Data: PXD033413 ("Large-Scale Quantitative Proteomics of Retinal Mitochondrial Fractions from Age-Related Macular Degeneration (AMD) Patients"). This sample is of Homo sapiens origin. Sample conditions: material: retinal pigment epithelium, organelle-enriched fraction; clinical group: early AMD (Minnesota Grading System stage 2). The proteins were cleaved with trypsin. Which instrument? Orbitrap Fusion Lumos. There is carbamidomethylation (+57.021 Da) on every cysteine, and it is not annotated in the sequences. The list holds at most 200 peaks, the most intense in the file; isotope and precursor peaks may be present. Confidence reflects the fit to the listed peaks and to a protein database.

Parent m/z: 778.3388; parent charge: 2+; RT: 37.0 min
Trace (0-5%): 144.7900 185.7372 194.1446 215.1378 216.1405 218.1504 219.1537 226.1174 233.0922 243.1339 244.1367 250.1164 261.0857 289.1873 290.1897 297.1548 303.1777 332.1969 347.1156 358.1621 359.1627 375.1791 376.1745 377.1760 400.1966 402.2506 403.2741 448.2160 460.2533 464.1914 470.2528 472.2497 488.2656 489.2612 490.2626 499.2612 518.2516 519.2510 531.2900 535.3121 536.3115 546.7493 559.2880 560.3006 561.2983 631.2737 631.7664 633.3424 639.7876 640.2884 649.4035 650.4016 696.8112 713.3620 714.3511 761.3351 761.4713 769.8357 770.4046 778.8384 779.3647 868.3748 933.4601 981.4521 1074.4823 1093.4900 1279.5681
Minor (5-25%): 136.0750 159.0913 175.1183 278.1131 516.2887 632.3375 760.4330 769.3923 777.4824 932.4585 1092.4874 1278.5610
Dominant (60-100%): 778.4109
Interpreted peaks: 136.0750: imm(Y), 159.0913: imm(W), 175.1183: y1, 250.1164: a2, 261.0857: b2-NH3, 278.1131: b2, 303.1777: y2, 347.1156: internal-WC, 402.2506: y3, 464.1914: b3, 531.2900: y4, 546.7493: y8^2, 631.2737: y9-NH3^2, 632.3375: y5, 633.3424: y5 iso1, 639.7876: y9^2, 640.2884: y9^2 iso1, 696.8112: y10^2, 769.3923: y6, 769.8357: precursor-NH3^2, 932.4585: y7, 933.4601: y7 iso1, 1074.4823: y8-H2O, 1092.4874: y8, 1093.4900: y8 iso1, 1278.5610: y9, 1279.5681: y9 iso1
Interpretation: YNWCYHTEVQR [99%]
Modifications: only the fixed ones; Calculated monoisotopic mass: 1554.6674 Da; Mass error: -2.8 ppm; Protein: Choline dehydrogenase, mitochondrial (CHDH, Q8NE62); Neutral mass: 1554.663 Da; Order not fixed by the main ion series: none